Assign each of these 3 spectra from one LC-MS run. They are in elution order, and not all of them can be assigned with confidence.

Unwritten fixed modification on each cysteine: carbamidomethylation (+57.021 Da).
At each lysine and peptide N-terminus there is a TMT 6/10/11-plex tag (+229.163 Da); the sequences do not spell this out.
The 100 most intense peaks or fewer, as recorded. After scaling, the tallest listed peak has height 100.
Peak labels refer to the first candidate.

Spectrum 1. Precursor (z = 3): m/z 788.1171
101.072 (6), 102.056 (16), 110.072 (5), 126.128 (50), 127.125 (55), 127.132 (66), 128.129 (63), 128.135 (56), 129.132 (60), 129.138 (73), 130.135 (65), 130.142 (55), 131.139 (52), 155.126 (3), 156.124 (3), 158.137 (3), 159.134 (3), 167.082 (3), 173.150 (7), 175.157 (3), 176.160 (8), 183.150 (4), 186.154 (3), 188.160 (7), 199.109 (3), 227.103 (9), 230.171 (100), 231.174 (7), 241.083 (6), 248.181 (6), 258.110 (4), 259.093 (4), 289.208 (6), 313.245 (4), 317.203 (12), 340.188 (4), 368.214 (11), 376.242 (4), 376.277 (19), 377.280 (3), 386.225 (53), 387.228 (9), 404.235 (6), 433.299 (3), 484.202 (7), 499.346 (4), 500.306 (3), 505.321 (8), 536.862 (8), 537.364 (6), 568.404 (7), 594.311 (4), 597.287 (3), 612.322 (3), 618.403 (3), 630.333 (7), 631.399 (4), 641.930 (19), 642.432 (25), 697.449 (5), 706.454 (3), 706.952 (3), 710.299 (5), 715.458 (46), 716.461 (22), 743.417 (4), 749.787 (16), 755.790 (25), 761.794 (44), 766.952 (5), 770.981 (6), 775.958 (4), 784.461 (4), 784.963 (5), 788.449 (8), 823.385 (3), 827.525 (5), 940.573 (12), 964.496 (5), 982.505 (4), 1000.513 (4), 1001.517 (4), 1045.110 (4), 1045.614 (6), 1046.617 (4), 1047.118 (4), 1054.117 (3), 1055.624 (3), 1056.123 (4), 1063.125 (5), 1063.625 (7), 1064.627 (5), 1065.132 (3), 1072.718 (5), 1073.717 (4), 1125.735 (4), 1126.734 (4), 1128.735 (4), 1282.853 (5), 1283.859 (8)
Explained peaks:
101.072 → immonium Q
102.056 → immonium E
126.128 → reporter
127.125 → reporter
127.132 → reporter
128.129 → reporter
128.135 → reporter
129.132 → reporter
129.138 → reporter
130.135 → reporter
130.142 → reporter
131.139 → reporter
230.171 → whole tag
231.174 → whole tag isotope
289.208 → a1
317.203 → b1
340.188 → internal PEI
376.277 → y1
377.280 → y1 isotope
386.225 → b2-H3PO4
387.228 → b2-H3PO4 isotope
484.202 → b2
505.321 → y2
536.862 → y5^2
537.364 → y5^2 isotope
568.404 → internal PIK
597.287 → internal PEIQE
612.322 → b4-H3PO4
618.403 → y3
641.930 → y7^2
642.432 → y7^2 isotope
697.449 → y4-H2O
706.454 → y8^2
706.952 → y8^2 isotope
710.299 → b4
715.458 → y4
716.461 → y4 isotope
823.385 → b5
982.505 → b7-H3PO4
1072.718 → y5
1073.717 → y5 isotope
1282.853 → y7
Peptide: SS[Phospho]PEIQEPIKPLEK
Reliability: near certain, 99%
Species: Mus musculus | Neutral mass: 2361.329 Da

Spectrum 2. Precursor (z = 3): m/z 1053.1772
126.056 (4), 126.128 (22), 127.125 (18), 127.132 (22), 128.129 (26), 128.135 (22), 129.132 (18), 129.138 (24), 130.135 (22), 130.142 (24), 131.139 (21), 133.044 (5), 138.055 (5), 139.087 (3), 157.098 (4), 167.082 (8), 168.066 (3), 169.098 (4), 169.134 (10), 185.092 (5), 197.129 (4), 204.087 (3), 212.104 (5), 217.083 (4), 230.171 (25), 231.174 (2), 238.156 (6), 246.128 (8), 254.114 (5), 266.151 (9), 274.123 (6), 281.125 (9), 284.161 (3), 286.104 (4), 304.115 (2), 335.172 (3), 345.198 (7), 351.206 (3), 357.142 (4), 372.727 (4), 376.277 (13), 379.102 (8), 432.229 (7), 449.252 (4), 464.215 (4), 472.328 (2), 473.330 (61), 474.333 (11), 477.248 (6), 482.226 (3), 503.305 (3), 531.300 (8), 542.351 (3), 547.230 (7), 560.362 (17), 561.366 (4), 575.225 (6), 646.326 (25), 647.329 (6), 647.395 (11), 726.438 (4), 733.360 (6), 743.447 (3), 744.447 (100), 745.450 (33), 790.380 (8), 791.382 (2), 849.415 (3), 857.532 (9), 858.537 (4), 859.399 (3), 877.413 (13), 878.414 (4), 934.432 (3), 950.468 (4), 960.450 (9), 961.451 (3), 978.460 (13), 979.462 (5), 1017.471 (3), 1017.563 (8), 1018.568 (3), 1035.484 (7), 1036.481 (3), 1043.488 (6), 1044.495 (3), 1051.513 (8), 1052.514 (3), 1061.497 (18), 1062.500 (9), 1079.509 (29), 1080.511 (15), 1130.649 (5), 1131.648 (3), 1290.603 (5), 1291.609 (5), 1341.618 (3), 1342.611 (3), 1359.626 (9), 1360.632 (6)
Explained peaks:
126.128 → reporter
127.125 → reporter
127.132 → reporter
128.129 → reporter
128.135 → reporter
129.132 → reporter
129.138 → reporter
130.135 → reporter
130.142 → reporter
131.139 → reporter
133.044 → immonium C(cam)
157.098 → internal PS-CO
167.082 → internal PS-H2O
169.134 → internal PV-CO
185.092 → internal PS
197.129 → internal PV
212.104 → internal PN
217.083 → internal SE
230.171 → whole tag
231.174 → whole tag isotope
246.128 → internal LC-CO
266.151 → internal PVS-H2O
274.123 → internal LC
284.161 → internal PVS
286.104 → internal SES-H2O
304.115 → internal SES
345.198 → b1
372.727 → y5^2
376.277 → y1
379.102 → internal PNS[Phospho]
432.229 → b2
473.330 → y2
474.333 → y2 isotope
503.305 → a3
531.300 → b3
542.351 → y3-H2O
560.362 → y3
561.366 → y3 isotope
575.225 → internal PNS[Phospho]PV
646.326 → b4
647.329 → b4 isotope
647.395 → y4
726.438 → y5-H2O
733.360 → b5
744.447 → y5
745.450 → y5 isotope
790.380 → b6
791.382 → b6 isotope
849.415 → a7
857.532 → y6
858.537 → y6 isotope
859.399 → b7-H2O
877.413 → b7
878.414 → b7 isotope
950.468 → a8
960.450 → b8-H2O
961.451 → b8-H2O isotope
978.460 → b8
979.462 → b8 isotope
1017.563 → y7
1018.568 → y7 isotope
1051.513 → a9
1052.514 → a9 isotope
1061.497 → b9-H2O
1062.500 → b9-H2O isotope
1079.509 → b9
1080.511 → b9 isotope
1130.649 → y8
1131.648 → y8 isotope
1290.603 → b11
1291.609 → b11 isotope
1359.626 → b12-H3PO4
1360.632 → b12-H3PO4 isotope
Peptide: DSVDSGSTTPNS[Phospho]PVSESALCIPSSPK
Reliability: likely, 75%
Alternatives: DSVDSGSTTPNSPVS[Phospho]ESALCIPSSPK - long shot, 10%; DSVDSGSTTPNSPVSES[Phospho]ALCIPSSPK - long shot, 10%
The site of the modification is ambiguous.
Species: Mus musculus | Neutral mass: 3156.510 Da

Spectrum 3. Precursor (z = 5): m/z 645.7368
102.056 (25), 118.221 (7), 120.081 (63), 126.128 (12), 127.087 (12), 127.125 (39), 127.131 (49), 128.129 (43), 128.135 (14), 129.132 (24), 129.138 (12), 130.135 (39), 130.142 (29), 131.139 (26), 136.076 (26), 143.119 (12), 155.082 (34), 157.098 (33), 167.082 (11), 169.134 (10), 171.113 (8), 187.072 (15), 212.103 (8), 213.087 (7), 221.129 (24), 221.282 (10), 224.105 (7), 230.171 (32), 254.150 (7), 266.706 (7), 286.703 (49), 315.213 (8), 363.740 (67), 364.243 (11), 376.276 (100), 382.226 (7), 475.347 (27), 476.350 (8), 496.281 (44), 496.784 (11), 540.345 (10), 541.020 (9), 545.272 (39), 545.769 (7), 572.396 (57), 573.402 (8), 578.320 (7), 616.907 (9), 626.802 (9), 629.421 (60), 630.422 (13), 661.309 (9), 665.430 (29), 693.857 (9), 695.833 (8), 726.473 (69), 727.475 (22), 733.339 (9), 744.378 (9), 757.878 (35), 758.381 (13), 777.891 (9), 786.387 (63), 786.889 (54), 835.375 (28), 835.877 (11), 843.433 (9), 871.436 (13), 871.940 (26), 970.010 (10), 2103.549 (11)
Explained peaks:
102.056 → immonium E
120.081 → immonium F
126.128 → reporter
127.087 → internal PG-CO
127.125 → reporter
127.131 → reporter
128.129 → reporter
128.135 → reporter
129.132 → reporter
129.138 → reporter
130.135 → reporter
130.142 → reporter
131.139 → reporter
136.076 → immonium Y
143.119 → internal GL-CO
155.082 → internal PG
171.113 → internal GL
187.072 → internal GE
212.103 → internal GGP
230.171 → whole tag
254.150 → internal GPV
286.703 → y3^2
315.213 → y4^2
363.740 → y5^2
364.243 → y5^2 isotope
376.276 → y1
382.226 → b6-H3PO4^2
475.347 → y2
476.350 → y2 isotope
496.281 → b8-H3PO4^2
496.784 → b8-H3PO4^2 isotope
540.345 → b3
545.272 → b8^2
545.769 → b8^2 isotope
572.396 → y3
573.402 → y3 isotope
626.802 → b9^2
629.421 → y4
630.422 → y4 isotope
661.309 → b10-H2O^2
726.473 → y5
727.475 → y5 isotope
733.339 → b12-H2O^2
757.878 → b13-H3PO4^2
758.381 → b13-H3PO4^2 isotope
786.387 → b14-H3PO4^2
786.889 → b14-H3PO4^2 isotope
835.375 → b14^2
835.877 → b14^2 isotope
871.436 → b16-H3PO4^2
871.940 → b16-H3PO4^2 isotope
Peptide: GPRPGS[Phospho]LDYSSGEGLGLTFGGPSPGPVK
Reliability: very likely, 90%
Species: Mus musculus | Neutral mass: 3223.648 Da

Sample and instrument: Organism(s): Mus musculus. Experimental condition: method: TMT labelled, phosphopeptide enrichment, LC-MS/MS. The peptides result from digestion with trypsin. Fragmentation mode: HCD.